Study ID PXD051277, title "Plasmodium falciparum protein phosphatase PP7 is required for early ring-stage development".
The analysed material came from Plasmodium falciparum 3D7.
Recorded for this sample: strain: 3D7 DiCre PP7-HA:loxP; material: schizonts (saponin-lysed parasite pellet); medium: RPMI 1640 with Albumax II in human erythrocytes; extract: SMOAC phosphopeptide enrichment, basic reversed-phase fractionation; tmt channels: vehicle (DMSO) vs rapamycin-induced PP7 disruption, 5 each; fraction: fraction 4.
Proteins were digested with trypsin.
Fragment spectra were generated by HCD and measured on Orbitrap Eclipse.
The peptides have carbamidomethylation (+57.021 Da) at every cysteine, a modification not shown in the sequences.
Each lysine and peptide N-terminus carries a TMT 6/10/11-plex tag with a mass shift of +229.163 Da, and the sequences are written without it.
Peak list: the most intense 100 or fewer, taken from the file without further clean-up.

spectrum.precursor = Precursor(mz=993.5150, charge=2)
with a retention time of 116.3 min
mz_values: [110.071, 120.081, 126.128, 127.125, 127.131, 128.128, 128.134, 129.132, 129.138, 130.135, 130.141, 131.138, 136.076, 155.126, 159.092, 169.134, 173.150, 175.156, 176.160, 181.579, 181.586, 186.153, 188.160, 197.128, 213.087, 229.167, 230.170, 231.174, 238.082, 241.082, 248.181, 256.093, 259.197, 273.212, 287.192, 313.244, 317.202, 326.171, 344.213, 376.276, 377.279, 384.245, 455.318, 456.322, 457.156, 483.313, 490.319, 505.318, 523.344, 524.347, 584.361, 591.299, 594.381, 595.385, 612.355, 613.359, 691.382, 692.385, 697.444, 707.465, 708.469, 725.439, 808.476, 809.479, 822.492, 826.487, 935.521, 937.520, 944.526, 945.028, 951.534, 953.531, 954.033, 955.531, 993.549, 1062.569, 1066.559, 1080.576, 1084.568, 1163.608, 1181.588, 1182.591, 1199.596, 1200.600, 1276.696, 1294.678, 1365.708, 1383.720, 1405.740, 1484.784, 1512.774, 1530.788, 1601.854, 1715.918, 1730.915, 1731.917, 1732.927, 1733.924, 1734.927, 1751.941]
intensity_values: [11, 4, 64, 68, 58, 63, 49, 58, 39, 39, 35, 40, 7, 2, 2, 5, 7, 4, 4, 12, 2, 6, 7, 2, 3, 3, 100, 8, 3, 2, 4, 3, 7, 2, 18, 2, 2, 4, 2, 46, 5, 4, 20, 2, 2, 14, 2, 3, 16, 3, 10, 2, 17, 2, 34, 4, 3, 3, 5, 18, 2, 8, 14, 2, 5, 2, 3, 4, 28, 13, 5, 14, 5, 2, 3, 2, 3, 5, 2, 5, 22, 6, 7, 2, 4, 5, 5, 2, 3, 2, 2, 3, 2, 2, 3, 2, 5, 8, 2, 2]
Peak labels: 120.08: F immonium; 126.13: reporter; 127.13: reporter; 127.13: reporter; 128.13: reporter; 128.13: reporter; 129.13: reporter; 129.14: reporter; 130.14: reporter; 130.14: reporter; 131.14: reporter; 169.13: int(PV-CO); 197.13: int(PV); 230.17: intact tag; 231.17: intact tag+i; 259.20: a1; 287.19: b1; 326.17: int(PVE); 376.28: y1; 377.28: y1+i; 384.25: b2; 455.32: a3; 456.32: a3+i; 483.31: b3; 523.34: y2; 524.35: y2+i; 584.36: a4; 594.38: y3; 595.39: y3+i; 612.36: b4; 613.36: b4+i; 697.44: a5; 707.47: y4; 708.47: y4+i; 725.44: b5; 808.48: b6-H3PO4; 809.48: b6-H3PO4+i; 822.49: y5; 937.52: b7-H3PO4; 944.53: parent-H3PO4²⁺; 945.03: parent-H3PO4²⁺+i; 951.53: y6; 1062.57: y7-H2O; 1066.56: b8-H3PO4; 1080.58: y7; 1163.61: y8-H3PO4; 1181.59: b9-H3PO4; 1182.59: b9-H3PO4+i; 1276.70: y9-H3PO4; 1294.68: b10-H3PO4; 1365.71: b11-H3PO4; 1405.74: y10-H3PO4; 1512.77: b12-H3PO4; 1601.85: y12-H3PO4
ID: GPVELT(+79.97)EEDIAFK [0.99]
Mods: phosphorylation on T6; Chemical formula: C81[13C]8H143N16[15N]2O30P; Calculated monoisotopic mass: 1985.0164 Da; Precursor mass error: -0.5 ppm; Share of listed intensity explained: 85%; Backbone bonds with an ion: 12 of 12; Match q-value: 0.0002; Protein: Translation machinery-associated protein 7, putative (PF3D7_0323000, O97314); Location: 19-31; Order not shown by the fragments: none